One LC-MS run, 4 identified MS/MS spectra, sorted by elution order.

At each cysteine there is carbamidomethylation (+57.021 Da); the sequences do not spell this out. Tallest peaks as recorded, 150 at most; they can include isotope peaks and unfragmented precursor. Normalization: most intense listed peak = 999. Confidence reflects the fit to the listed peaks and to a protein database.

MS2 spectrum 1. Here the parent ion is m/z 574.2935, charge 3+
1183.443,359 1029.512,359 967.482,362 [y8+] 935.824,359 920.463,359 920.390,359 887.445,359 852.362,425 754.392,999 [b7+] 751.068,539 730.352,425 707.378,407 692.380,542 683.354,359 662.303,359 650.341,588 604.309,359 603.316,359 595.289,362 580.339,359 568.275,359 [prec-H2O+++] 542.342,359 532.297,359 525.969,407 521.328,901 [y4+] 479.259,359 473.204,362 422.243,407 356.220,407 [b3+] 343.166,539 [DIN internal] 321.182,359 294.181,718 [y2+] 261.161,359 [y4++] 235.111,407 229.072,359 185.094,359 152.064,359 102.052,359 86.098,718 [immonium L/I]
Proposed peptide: NKIDPGEAM(ox)DINLFK, probability 0.90
PTMs: oxidation on M9
Cleavages seen: 4 of 14
Protein: Glutamine synthetase (glnA, P94845)
Residues: 394-408
Taxon: Helicobacter pylori
Measured neutral mass: 1719.859 Da

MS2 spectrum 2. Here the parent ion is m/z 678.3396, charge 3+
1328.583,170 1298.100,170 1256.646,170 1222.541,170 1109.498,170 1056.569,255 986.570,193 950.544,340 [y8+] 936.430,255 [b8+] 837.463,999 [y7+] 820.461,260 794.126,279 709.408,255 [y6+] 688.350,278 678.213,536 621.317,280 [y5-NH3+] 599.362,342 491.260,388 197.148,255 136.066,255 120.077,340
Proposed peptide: ESQVFSEEFIQAYQSLK, probability 0.90
PTMs: none
Cleavages seen: 4 of 16
Protein: Glutamine synthetase (glnA, P94845)
Residues: 442-458
Taxon: Helicobacter pylori
Measured neutral mass: 2031.997 Da

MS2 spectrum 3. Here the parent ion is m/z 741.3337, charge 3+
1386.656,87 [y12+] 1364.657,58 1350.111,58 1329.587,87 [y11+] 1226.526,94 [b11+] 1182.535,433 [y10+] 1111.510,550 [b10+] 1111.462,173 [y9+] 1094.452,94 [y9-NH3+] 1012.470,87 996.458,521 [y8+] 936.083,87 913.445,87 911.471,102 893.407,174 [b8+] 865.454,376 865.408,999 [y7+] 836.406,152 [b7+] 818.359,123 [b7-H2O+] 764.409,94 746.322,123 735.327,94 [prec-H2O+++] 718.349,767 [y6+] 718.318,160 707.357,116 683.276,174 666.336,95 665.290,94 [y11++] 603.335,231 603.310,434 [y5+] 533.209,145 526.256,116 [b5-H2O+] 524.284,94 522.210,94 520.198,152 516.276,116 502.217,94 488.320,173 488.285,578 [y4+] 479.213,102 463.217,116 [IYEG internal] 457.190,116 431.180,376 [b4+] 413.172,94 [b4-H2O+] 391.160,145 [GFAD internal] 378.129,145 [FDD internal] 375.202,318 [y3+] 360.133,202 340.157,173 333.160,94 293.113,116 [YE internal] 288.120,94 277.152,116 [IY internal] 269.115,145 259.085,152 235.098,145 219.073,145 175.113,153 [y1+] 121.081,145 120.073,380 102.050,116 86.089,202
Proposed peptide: ATEEIYEGFADMFDDLAER, probability 0.99
PTMs: none
Cleavages seen: 12 of 18
Protein: DNA protection during starvation protein (dps, Q9ZMJ1)
Residues: 39-57
Taxon: Helicobacter pylori
Measured neutral mass: 2220.979 Da

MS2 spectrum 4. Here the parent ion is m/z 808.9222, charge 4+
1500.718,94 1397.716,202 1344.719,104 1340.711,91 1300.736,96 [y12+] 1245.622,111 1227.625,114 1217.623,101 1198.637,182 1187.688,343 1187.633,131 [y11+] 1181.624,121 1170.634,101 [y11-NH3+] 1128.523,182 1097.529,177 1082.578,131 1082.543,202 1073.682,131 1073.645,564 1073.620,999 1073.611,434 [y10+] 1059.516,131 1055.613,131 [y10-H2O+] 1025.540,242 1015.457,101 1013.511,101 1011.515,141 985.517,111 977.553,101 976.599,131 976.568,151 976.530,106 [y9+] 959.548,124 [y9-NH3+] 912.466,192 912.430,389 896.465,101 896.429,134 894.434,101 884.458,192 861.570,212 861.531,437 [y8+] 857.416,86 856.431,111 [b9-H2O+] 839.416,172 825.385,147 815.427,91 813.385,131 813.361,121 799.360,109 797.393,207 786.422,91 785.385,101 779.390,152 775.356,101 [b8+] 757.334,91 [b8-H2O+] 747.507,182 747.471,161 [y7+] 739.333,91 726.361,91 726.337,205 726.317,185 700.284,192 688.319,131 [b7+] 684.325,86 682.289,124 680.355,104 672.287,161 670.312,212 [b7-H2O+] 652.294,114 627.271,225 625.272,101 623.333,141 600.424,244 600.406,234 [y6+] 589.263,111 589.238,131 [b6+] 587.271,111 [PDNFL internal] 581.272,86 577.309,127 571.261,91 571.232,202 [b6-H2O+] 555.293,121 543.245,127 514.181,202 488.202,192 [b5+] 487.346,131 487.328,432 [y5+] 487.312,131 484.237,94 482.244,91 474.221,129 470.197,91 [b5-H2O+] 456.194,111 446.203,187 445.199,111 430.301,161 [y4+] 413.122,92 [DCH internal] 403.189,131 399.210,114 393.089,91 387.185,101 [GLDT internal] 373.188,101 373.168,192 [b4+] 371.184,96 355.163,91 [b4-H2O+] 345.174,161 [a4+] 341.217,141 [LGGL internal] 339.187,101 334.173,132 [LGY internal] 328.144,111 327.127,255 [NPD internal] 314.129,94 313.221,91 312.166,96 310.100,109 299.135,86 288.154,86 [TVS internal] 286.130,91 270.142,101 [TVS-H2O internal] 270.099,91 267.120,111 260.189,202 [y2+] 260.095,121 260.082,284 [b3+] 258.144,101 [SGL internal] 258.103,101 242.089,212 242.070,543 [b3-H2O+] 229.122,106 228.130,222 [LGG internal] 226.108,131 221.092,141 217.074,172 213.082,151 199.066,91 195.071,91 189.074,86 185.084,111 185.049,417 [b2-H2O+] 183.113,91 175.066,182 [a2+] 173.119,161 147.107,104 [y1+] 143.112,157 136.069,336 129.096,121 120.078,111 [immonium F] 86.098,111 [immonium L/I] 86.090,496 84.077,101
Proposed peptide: DSGLDTVSVTDCHIVLGYLNPDNFLGGLIK, probability 0.90
PTMs: only the fixed ones
Cleavages seen: 17 of 29
Measured neutral mass: 3231.660 Da

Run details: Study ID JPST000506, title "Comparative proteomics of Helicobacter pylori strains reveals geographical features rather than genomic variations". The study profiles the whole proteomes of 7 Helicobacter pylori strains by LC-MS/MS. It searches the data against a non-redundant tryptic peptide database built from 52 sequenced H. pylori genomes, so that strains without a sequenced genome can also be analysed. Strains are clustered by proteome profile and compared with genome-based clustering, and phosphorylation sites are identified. Bacterial cell lysates digested with trypsin, with phosphopeptide analysis; LC-MS/MS on Q Exactive and TripleTOF 5600 instruments. The sample: organism: Helicobacter pylori. Protease used: trypsin.